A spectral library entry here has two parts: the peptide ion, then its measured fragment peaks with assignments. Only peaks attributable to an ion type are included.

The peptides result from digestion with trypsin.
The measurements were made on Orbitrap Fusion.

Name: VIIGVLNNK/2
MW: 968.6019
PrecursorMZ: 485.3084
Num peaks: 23
129.102 21 y1-H2O
130.086 4 y1-NH3
143.118 4 IG-CO internal
147.113 9 y1
171.113 4 IG internal
185.165 100 a2
199.181 6 II-CO internal
200.139 3 LN-CO internal
213.160 55 b2
227.175 4 II internal
228.135 3 LN internal
261.156 7 y2
270.181 9 IGV internal
358.173 3 y3-NH3
375.199 15 y3
379.232 5 y7++
383.267 3 b4
488.279 14 y4
627.345 3 y6-NH3
644.373 55 y6
740.431 8 y7-NH3
757.456 82 y7
870.542 3 y8
Confidence: very strong

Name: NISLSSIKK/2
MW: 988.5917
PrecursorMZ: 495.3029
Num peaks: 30
129.102 10 y1-H2O
130.086 3 y1-NH3
147.112 6 y1
173.128 3 IS-CO internal
183.112 7 IS-H2O internal
200.139 100 a2
201.123 3 IS internal
211.107 1 b2-NH3
228.134 24 b2
242.186 2 IK internal
257.197 2 y2-H2O
270.145 1 SLS-H2O internal
275.207 8 y2
288.156 1 SLS internal
297.155 4 b3-H2O
298.140 1 b3-NH3
315.166 4 b3
372.736 1 y7-H2O++
375.187 1 SLSS internal
381.740 3 y7++
388.292 1 y3
410.238 2 b4-H2O
438.282 5 y8++
475.323 2 y4
486.297 2 prec-H2O++
486.791 5 prec-NH3++
562.355 12 y5
675.439 11 y6
744.460 4 y7-H2O
762.470 91 y7
Confidence: very strong

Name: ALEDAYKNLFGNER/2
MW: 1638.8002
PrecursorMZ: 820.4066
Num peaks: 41
136.075 15 imm. Y
157.133 25 a2
175.119 15 y1
185.128 21 b2
200.139 5 NL-CO internal
228.134 5 NL internal
292.167 7 YK internal
314.172 9 b3
316.114 8 EDA internal
418.207 5 y3
429.198 14 b4
472.240 10 a5
475.227 30 y4
482.227 5 b5-H2O
489.263 10 y8++
500.235 24 b5
570.795 6 y9++
606.314 21 y10++
622.296 40 y5
635.305 8 a6
663.299 13 b6
663.826 39 y11++
719.338 11 y12-H2O++
728.348 41 y12++
735.379 35 y6
784.890 17 y13++
791.391 5 b7
811.405 16 prec-H2O++
811.897 46 prec-NH3++
832.393 9 y7-NH3
849.422 100 y7
888.415 6 b8-NH3
905.444 9 b8
960.480 6 y8-NH3
977.516 75 y8
1018.530 14 b9
1140.577 55 y9
1165.581 7 b10
1211.618 18 y10
1326.637 18 y11
1455.678 15 y12
Confidence: very strong

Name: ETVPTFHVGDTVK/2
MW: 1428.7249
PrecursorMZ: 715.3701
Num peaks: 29
129.101 12 y1-H2O
130.086 5 y1-NH3
147.112 12 y1
171.112 6 PT-CO internal
181.096 3 PT-H2O internal
199.107 3 PT internal
203.102 3 a2
213.086 27 b2-H2O
231.097 14 b2
246.180 4 y2
312.155 21 b3-H2O
330.165 3 b3
347.228 7 y3
451.740 4 y8++
483.236 4 PTFH internal
502.263 3 y9++
519.276 10 y5
541.787 6 y10-H2O++
542.284 7 y10-H2O++ isotope
550.790 100 y10++
582.303 6 PTFHV internal
600.323 12 y11++
618.346 11 y6
706.366 25 prec-H2O++
755.402 15 y7
902.474 11 y8
1003.521 10 y9
1082.564 4 y10-H2O
1100.574 70 y10
Confidence: very strong

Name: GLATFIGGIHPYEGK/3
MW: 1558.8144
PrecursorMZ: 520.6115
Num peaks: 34
136.075 15 imm. Y
143.117 100 a2
145.096 6 AT-CO internal
147.112 9 y1
157.132 7 LA-CO internal
171.112 46 b2
173.091 6 AT internal
185.127 6 LA internal
204.133 21 y2
221.127 24 TF-CO internal
233.164 21 FI-CO internal
242.149 14 b3
249.122 28 TF internal
261.159 5 FI internal
302.149 30 ATF-H2O internal
320.160 8 ATF internal
333.176 6 y3
365.194 6 GGIH internal
450.732 8 y8++
479.243 42 y9++
496.243 6 y4
514.609 9 prec-H2O+++
535.785 58 y10++
593.293 64 y5
609.319 33 y11++
659.843 20 y12++
686.357 16 y13-H2O++
695.361 24 y13++
712.343 8 y6-H2O
730.352 19 y6
900.457 12 y8
939.470 6 y9-H2O
957.477 75 y9
1070.562 27 y10
Confidence: very strong